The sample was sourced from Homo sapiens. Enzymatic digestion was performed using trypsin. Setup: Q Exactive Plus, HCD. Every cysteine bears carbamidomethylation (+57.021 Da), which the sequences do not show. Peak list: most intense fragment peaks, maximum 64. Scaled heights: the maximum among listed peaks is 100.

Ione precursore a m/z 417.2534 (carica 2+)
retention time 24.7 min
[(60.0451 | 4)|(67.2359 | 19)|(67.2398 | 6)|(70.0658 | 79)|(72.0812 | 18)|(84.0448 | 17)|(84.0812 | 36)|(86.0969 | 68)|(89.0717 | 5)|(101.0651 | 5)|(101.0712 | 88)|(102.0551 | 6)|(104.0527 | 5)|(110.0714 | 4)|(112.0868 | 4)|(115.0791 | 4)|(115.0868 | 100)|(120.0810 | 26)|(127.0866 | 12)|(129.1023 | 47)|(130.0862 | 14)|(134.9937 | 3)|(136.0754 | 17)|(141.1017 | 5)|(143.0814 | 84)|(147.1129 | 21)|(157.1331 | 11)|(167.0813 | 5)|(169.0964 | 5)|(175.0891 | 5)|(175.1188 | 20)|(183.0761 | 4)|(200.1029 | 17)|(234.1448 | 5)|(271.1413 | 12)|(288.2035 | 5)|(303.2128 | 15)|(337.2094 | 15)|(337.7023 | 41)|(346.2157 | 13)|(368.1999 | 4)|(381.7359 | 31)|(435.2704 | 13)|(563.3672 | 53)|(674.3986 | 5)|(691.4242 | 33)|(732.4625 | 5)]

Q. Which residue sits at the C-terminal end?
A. Lysine (K)

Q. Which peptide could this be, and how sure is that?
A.
1. AAQFLRK 0.98

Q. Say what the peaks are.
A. 84.0448 -> imm(Q-NH3), 84.0812 -> imm(K-NH3), 86.0969 -> imm(L/I), 101.0712 -> imm(Q), 112.0868 -> imm(R-NH3), 115.0868 -> a2, 120.0810 -> imm(F), 129.1023 -> y1-H2O, 130.0862 -> y1-NH3, 143.0814 -> b2, 147.1129 -> y1, 200.1029 -> int AQ, 271.1413 -> b3, 303.2128 -> y2, 337.7023 -> y5-NH3^2+, 346.2157 -> y5^2+, 381.7359 -> y6^2+, 563.3672 -> y4, 674.3986 -> y5-NH3, 691.4242 -> y5

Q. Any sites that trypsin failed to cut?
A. 1 skipped, after R6.

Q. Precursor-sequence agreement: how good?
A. Expected m/z 417.2532; deviation +0.4 ppm.

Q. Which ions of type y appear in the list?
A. y1, y2, y4, y5 and y6.